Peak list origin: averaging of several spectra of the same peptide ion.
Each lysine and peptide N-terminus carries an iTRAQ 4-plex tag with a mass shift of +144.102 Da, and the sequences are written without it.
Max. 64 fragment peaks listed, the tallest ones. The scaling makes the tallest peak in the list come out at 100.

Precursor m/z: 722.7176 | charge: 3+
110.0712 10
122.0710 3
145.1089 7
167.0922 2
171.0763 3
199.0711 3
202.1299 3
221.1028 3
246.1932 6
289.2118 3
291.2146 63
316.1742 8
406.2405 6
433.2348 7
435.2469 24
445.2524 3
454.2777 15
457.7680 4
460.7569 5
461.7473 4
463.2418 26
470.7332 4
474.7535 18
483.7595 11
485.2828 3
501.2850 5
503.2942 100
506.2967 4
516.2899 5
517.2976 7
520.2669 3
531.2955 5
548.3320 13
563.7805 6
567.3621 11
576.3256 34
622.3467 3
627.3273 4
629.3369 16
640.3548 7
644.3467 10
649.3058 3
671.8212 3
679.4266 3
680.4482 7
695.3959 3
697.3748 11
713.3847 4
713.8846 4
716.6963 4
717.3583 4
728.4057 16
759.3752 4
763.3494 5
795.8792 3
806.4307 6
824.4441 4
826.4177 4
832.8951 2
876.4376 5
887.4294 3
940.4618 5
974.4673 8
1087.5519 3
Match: VQEQVHTLLSQDQAQAAR
Estimated probability: 99%
Molecular formula: C88[13C]3H152N29[15N]O31
Theoretical neutral mass: 2165.1311 Da
Matched intensity: 25%
Fragment assignments: y4 (445.2524) | y5 (516.2899) | y6 (644.3467) | y7 (759.3752) | y8 (887.4294) | y9 (974.4673) | y10 (1087.5519) | b3 (501.2850) | b4 (629.3369) | b5 (728.4057) | b6++ (433.2348) | b7++ (483.7595) | b10++ (640.3548) | y6-NH3 (627.3273) | y15-H2O++ (824.4441) | b7-H2O++ (474.7535) | b8-H2O++ (531.2955) | imm(H) (110.0712) | cleaved tag (145.1089)

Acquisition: The material is from Plasmodium falciparum. Precursors were fragmented using HCD.